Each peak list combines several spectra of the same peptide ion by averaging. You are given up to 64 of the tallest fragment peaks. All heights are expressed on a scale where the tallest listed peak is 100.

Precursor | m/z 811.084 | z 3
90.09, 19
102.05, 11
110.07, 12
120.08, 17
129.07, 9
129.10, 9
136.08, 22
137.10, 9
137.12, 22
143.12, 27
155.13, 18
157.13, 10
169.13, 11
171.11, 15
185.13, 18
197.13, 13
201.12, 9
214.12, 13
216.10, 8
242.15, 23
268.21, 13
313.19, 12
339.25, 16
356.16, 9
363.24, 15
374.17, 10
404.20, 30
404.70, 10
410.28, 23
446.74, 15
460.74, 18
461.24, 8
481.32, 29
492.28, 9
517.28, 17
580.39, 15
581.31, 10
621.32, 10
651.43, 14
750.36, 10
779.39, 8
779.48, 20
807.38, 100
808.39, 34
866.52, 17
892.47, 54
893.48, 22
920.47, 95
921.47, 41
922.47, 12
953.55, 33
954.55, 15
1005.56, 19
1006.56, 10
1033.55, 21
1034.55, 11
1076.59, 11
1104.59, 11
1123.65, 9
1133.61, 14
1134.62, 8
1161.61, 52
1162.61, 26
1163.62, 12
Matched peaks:
892.47 b17-H2O^2+
481.32 b7^2+
137.12 b1^2+
517.28 b3
Matches:
#1 [Carboxymethyl]-R[Carboxymethyl]LMEEEGILAGISSGAAVAAALK[Carboxymethyl] (weak)

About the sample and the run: Taxon: Escherichia coli. These are HCD spectra. Expect fragment mass errors of up to 0.5 m/z.